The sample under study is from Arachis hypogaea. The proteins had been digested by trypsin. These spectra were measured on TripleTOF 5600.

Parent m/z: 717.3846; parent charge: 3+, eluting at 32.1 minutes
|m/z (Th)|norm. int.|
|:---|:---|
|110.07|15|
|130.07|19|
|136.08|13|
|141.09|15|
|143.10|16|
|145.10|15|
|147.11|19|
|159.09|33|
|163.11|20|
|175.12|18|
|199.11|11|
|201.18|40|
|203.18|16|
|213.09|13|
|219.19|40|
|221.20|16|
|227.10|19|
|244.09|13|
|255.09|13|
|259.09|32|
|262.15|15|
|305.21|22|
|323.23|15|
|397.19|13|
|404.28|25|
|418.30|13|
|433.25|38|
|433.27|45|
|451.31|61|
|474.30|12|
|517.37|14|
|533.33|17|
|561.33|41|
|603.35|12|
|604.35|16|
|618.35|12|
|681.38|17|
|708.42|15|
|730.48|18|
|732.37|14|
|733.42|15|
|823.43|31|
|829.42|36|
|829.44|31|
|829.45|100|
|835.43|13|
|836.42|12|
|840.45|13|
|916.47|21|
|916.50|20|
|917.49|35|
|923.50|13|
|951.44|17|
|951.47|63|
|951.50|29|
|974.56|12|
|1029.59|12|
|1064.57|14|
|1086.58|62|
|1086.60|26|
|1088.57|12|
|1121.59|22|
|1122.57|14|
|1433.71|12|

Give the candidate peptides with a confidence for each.
(itraq8)-QQFDQIGLSPEEVISR
Certainty: highly likely, 95%
Other possibilities: none

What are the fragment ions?
b5 (951.47) | y10 (1086.58) | b1 (433.27) | b2 (561.33) | b4 (823.43) | y7 (829.44) | b7 (1121.59) | y8 (916.47) | y1 (175.12) | a2 (533.33) | y2 (262.15) | b6 (1064.57) | y5 (603.35) | y4 (474.30)

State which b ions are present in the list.
b1, b2, b4, b5, b6 and b7.

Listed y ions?
y1, y2, y4, y5, y7, y8 and y10.

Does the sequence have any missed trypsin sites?
None.